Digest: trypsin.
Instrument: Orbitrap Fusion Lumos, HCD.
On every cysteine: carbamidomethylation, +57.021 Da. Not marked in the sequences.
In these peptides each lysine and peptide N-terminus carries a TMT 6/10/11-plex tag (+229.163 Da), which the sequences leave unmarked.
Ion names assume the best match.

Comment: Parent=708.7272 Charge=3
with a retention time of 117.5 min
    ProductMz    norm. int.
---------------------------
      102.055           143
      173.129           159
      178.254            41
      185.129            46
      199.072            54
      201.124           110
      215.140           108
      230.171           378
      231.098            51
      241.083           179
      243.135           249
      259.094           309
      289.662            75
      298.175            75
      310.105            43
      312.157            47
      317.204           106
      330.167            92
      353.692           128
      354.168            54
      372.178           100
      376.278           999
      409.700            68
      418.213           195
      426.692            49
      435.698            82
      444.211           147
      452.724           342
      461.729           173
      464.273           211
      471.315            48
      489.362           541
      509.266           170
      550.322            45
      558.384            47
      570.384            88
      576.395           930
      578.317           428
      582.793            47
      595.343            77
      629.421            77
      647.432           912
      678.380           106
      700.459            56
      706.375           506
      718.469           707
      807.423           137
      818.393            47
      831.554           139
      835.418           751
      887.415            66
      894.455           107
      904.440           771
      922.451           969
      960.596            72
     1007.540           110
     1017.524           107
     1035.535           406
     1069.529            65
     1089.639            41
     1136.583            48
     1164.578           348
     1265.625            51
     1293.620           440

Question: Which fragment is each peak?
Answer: Imm-E 102.055; int SL-CO 173.129; int LA 185.129; int SL 201.124; int LE-CO 215.140; tag ion 230.171; int EE-CO 231.098; int EE-H2O 241.083; int LE 243.135; int EE 259.094; int ESL-H2O 312.157; b1 317.204; int ESL 330.167; int LEE-H2O 354.168; int LEE 372.178; y1 376.278; b2 464.273; y2 489.362; a3 550.322; y3-H2O 558.384; y3 576.395; b3 578.317; y4-H2O 629.421; y4 647.432; a4 678.380; y5-H2O 700.459; b4 706.375; y5 718.469; a5 807.423; b5-NH3 818.393; y6 831.554; b5 835.418; a6 894.455; b6-H2O 904.440; b6 922.451; y7 960.596; a7 1007.540; b7-H2O 1017.524; b7 1035.535; y8 1089.639; a8 1136.583; b8 1164.578; a9 1265.625; b9 1293.620

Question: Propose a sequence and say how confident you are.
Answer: SFNQESLEELAASLK [99%]

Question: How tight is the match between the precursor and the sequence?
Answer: Calculated m/z 708.7245 implies an error of +3.8 ppm.

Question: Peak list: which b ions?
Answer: b1, b2, b3, b4, b5, b6, b7, b8 and b9.